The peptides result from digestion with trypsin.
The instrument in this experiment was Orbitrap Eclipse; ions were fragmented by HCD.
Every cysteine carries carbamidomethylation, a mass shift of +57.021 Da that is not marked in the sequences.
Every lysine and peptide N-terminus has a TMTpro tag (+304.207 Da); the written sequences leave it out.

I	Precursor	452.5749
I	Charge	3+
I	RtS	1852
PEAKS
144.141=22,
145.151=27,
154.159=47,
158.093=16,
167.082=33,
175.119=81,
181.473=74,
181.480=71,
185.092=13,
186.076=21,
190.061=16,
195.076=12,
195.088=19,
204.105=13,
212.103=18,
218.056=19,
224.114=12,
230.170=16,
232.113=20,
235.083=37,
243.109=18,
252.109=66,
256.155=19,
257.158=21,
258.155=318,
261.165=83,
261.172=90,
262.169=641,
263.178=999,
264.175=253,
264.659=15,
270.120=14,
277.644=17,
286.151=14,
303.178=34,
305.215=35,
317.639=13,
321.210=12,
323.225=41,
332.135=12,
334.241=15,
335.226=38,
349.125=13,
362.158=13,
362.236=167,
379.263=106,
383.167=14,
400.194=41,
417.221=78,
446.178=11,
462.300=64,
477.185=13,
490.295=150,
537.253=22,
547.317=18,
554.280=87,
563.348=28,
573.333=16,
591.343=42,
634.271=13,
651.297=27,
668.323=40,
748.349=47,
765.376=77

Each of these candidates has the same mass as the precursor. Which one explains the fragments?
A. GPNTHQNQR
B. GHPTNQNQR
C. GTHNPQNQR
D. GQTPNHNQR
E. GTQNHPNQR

Answer: D
Series b and y, matched ions: 5 for A, 4 for B, 4 for C, 10 for D and 6 for E.

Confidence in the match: firm, 99%
Fragment assignments:
  362.236 b1
  490.295 b2
  554.280 y4
  175.119 y1
  417.221 y3
  765.376 y6
  462.300 a2
  748.349 y6-17
  591.343 b3
  400.194 y3-17
  668.323 y5
  305.215 cleaved tag
  303.178 y2
  563.348 a3
  651.297 y5-17
  537.253 y4-17
  277.644 y4^2+
  158.093 y1-17
  573.333 b3-18
  334.241 a1
  286.151 y2-17